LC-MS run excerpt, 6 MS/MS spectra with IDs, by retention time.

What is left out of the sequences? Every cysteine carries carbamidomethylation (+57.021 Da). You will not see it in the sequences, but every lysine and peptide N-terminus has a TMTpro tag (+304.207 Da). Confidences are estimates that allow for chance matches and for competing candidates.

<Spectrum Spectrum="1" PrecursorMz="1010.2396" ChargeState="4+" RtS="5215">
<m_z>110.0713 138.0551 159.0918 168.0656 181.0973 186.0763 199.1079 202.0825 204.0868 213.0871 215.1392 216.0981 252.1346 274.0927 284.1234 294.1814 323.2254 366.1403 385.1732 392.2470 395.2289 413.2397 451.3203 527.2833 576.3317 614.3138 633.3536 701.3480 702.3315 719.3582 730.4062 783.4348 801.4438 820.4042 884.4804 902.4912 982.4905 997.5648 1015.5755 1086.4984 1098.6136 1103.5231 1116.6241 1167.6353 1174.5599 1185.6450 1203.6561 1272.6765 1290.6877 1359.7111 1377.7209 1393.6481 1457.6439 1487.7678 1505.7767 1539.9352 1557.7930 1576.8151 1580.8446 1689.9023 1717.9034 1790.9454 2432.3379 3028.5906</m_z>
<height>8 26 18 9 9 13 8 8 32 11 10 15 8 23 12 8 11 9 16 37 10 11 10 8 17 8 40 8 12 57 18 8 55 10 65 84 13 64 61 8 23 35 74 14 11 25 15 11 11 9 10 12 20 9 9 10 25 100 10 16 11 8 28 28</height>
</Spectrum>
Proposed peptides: {"SPSGPATLTSSSQALTETQTGQDWQAPDATPTLTNSS": "99%"}
Mods: only the fixed ones
Molecular formula: C163[13C]7H270N44[15N]2O67
Peaks accounted for: 159.0918 is W immonium | 181.0973 is internal TP-H2O | 199.1079 is internal TP | 202.0825 is internal NS | 213.0871 is internal PD | 215.1392 is internal TL | 216.0981 is internal SQ | 284.1234 is internal APD | 385.1732 is internal PDAT | 392.2470 is b1 | 413.2397 is internal TPTL | 527.2833 is internal PTLTN | 576.3317 is b3 | 614.3138 is internal PTLTNS | 633.3536 is b4 | 701.3480 is y7-H2O | 702.3315 is y7-NH3 | 719.3582 is y7 | 730.4062 is b5 | 783.4348 is b6-H2O | 801.4438 is b6 | 820.4042 is y8 | 884.4804 is b7-H2O | 902.4912 is b7 | 997.5648 is b8-H2O | 1015.5755 is b8 | 1086.4984 is y11-NH3 | 1098.6136 is b9-H2O | 1103.5231 is y11 | 1116.6241 is b9 | 1174.5599 is y12 | 1185.6450 is b10-H2O | 1203.6561 is b10 | 1272.6765 is b11-H2O | 1290.6877 is b11 | 1359.7111 is b12-H2O | 1377.7209 is b12 | 1487.7678 is b13-H2O | 1505.7767 is b13 | 1576.8151 is b14 | 1689.9023 is b15 | 1790.9454 is b16

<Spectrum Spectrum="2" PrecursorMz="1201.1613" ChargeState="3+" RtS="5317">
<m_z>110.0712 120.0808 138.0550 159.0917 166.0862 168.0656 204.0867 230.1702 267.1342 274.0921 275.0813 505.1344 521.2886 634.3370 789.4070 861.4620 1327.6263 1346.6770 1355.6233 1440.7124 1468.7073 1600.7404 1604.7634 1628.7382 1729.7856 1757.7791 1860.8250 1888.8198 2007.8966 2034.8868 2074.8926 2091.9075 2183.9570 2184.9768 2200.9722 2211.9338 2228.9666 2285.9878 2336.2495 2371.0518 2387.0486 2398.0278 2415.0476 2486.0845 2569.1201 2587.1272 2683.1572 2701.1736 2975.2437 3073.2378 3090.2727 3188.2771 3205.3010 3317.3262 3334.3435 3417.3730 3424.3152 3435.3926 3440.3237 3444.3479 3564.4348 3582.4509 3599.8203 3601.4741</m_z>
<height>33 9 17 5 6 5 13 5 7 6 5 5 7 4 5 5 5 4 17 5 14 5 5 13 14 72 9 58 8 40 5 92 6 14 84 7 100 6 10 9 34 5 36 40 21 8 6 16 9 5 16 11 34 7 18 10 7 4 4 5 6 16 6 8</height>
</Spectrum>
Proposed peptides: {"SEERPYCEICEMFGHWATNCNDDETF": "90%"}
Mods: only the fixed ones
Molecular formula: C146[13C]7H218N38[15N]2O53S4
Peaks accounted for: 110.0712 is H immonium | 120.0808 is F immonium | 159.0917 is W immonium | 166.0862 is y1 | 267.1342 is y2 | 505.1344 is internal CNDD | 521.2886 is b2 | 789.4070 is b4-NH3 | 1327.6263 is a8 | 1355.6233 is b8 | 1440.7124 is a9 | 1468.7073 is b9 | 1600.7404 is a10 | 1628.7382 is b10 | 1729.7856 is a11 | 1757.7791 is b11 | 1860.8250 is a12 | 1888.8198 is b12 | 2074.8926 is b14-H2O | 2398.0278 is b16-H2O | 3188.2771 is b23-H2O | 3317.3262 is b24-H2O | 3601.4741 is parent

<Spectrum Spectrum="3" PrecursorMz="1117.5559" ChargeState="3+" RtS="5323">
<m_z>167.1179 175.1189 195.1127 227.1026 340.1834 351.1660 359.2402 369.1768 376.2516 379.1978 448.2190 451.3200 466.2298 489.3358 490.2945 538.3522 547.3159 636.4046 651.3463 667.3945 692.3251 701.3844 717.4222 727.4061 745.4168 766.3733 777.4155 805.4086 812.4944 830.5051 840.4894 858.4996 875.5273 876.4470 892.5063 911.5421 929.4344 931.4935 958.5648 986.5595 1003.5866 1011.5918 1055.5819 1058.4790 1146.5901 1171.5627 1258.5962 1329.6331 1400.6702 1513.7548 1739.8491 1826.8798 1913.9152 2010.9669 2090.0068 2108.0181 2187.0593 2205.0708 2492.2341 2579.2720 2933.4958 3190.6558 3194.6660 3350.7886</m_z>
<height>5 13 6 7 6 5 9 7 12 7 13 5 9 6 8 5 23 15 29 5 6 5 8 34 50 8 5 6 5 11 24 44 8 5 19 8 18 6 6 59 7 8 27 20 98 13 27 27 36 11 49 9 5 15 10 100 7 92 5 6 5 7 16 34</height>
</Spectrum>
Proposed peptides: {"AGGGPTLQCPPPSSPEIAASLEYDYEAIR": "99%"}
Mods: only the fixed ones
Molecular formula: C141[13C]7H229N35[15N]2O49S
Peaks accounted for: 167.1179 is internal PP-CO | 175.1189 is y1 | 195.1127 is internal PP | 227.1026 is internal PE | 359.2402 is y3 | 369.1768 is internal PPSS | 376.2516 is b1 | 379.1978 is internal PPPS | 466.2298 is internal PPPSS | 490.2945 is b3 | 547.3159 is b4 | 651.3463 is y5 | 692.3251 is y12-NH3++ | 717.4222 is a6 | 727.4061 is b6-H2O | 745.4168 is b6 | 766.3733 is y6 | 830.5051 is a7 | 840.4894 is b7-H2O | 858.4996 is b7 | 929.4344 is y7 | 958.5648 is a8 | 986.5595 is b8 | 1058.4790 is y8 | 1146.5901 is b9 | 1171.5627 is y9 | 1258.5962 is y10 | 1329.6331 is y11 | 1400.6702 is y12 | 1513.7548 is y13 | 1739.8491 is y15 | 1826.8798 is y16 | 1913.9152 is y17 | 2010.9669 is y18 | 2090.0068 is y19-H2O | 2108.0181 is y19 | 2187.0593 is y20-H2O | 2205.0708 is y20

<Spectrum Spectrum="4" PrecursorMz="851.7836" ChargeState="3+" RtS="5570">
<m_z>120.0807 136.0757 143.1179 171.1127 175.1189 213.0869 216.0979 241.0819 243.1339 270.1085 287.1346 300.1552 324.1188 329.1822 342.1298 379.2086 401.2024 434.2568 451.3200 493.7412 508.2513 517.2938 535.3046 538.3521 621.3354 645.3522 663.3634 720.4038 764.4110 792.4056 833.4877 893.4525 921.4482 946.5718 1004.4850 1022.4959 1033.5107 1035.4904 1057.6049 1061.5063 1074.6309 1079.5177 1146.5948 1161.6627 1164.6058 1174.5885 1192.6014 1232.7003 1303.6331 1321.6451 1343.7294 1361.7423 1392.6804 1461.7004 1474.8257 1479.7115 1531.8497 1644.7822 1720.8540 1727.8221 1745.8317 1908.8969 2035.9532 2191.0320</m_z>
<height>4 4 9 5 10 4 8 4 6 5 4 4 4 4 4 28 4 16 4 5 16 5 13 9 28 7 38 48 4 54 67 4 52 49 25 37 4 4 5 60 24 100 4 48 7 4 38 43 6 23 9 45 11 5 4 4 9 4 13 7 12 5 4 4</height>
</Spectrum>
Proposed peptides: {"ETQEETGIEASQLIVLEGFR": "99%"}
Mods: only the fixed ones
Molecular formula: C105[13C]7H182N26[15N]2O39
Peaks accounted for: 120.0807 is F immonium | 143.1179 is internal GI-CO | 171.1127 is internal GI | 175.1189 is y1 | 216.0979 is internal SQ | 243.1339 is internal IE | 287.1346 is internal ASQ | 300.1552 is internal GIE | 329.1822 is internal SQL | 379.2086 is y3 | 401.2024 is internal ETGI | 434.2568 is b1 | 508.2513 is y4 | 517.2938 is b2-H2O | 535.3046 is b2 | 621.3354 is y5 | 645.3522 is b3-H2O | 663.3634 is b3 | 720.4038 is y6 | 764.4110 is a4 | 792.4056 is b4 | 833.4877 is y7 | 893.4525 is a5 | 921.4482 is b5 | 946.5718 is y8 | 1004.4850 is b6-H2O | 1022.4959 is b6 | 1057.6049 is y9-NH3 | 1061.5063 is b7-H2O | 1074.6309 is y9 | 1079.5177 is b7 | 1161.6627 is y10 | 1164.6058 is a8 | 1174.5885 is b8-H2O | 1192.6014 is b8 | 1232.7003 is y11 | 1303.6331 is b9-H2O | 1321.6451 is b9 | 1343.7294 is y12-H2O | 1361.7423 is y12 | 1392.6804 is b10 | 1461.7004 is b11-H2O | 1474.8257 is y13 | 1479.7115 is b11 | 1531.8497 is y14 | 1720.8540 is b13

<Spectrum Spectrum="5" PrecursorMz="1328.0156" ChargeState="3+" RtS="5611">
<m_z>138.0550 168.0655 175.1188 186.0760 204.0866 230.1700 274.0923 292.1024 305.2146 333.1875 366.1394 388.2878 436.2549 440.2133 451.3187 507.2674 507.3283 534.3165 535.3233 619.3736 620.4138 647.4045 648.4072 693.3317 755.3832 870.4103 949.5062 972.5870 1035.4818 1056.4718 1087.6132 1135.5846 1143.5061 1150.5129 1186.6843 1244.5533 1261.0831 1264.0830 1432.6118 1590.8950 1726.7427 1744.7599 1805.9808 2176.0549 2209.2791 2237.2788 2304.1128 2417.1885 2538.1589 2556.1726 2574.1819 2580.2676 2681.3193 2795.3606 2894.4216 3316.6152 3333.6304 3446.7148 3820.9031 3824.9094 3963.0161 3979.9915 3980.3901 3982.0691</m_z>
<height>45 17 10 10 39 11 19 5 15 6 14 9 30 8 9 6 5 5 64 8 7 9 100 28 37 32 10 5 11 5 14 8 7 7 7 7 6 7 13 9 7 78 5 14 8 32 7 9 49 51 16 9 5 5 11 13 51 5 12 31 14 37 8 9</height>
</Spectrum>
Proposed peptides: {"MVIPGGIDVNTYLQKPSQGMTSADDFFQGTR": "99%"}
Mods: only the fixed ones
Molecular formula: C163[13C]14H279N41[15N]4O54S2
Peaks accounted for: 175.1188 is y1 | 305.2146 is whole tag | 333.1875 is y3 | 436.2549 is b1 | 440.2133 is internal PGGID | 507.3283 is a2 | 535.3233 is b2 | 620.4138 is a3 | 648.4072 is b3 | 755.3832 is y6 | 870.4103 is y7 | 972.5870 is b7 | 1056.4718 is y9 | 1087.6132 is b8 | 1143.5061 is y10 | 1186.6843 is b9 | 1244.5533 is y11 | 1432.6118 is y13 | 1726.7427 is y16-H2O | 1744.7599 is y16 | 1805.9808 is b14 | 3316.6152 is y28-H2O

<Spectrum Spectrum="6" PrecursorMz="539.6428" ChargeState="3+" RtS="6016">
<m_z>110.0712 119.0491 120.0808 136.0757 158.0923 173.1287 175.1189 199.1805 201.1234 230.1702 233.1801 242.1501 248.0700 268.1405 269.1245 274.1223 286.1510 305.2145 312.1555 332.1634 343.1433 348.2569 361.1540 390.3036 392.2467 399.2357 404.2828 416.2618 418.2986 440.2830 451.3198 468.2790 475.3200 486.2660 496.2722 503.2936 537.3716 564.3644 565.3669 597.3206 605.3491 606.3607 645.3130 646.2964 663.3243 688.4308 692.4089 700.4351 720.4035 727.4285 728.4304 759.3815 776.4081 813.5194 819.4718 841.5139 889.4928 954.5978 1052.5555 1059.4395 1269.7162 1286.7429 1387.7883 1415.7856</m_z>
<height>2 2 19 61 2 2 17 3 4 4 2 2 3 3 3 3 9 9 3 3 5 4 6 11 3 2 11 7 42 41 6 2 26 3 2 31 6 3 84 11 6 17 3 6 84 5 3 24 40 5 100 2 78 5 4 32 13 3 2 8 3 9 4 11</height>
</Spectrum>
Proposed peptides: {"IFYILCSLQR": "99%"}
Mods: only the fixed ones
Molecular formula: C69[13C]7H122N16[15N]2O18S
Peaks accounted for: 120.0808 is F immonium | 136.0757 is Y immonium | 158.0923 is y1-NH3 | 173.1287 is internal SL-CO | 175.1189 is y1 | 201.1234 is internal SL | 242.1501 is internal LQ | 248.0700 is internal CS | 274.1223 is internal LC | 286.1510 is y2-NH3 | 305.2145 is whole tag | 332.1634 is y5++ | 343.1433 is internal LCS-H2O | 361.1540 is internal LCS | 390.3036 is a1 | 399.2357 is y3-NH3 | 416.2618 is y3 | 418.2986 is b1 | 486.2660 is y4-NH3 | 503.2936 is y4 | 537.3716 is a2 | 565.3669 is b2 | 645.3130 is y5-H2O | 646.2964 is y5-NH3 | 663.3243 is y5 | 700.4351 is a3 | 728.4304 is b3 | 759.3815 is y6-NH3 | 776.4081 is y6 | 813.5194 is a4 | 841.5139 is b4 | 889.4928 is y7 | 954.5978 is b5 | 1052.5555 is y8

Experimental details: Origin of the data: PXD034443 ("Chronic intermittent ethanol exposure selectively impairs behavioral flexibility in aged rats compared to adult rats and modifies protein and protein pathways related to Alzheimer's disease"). Taxon: Rattus norvegicus. Sample conditions: material: hippocampus; time: young adult (8 weeks old at start); tmt mix: ethanol gavage and water gavage rats; fraction: 15. The proteins had been digested by trypsin. For these measurements the instrument was Q Exactive HF.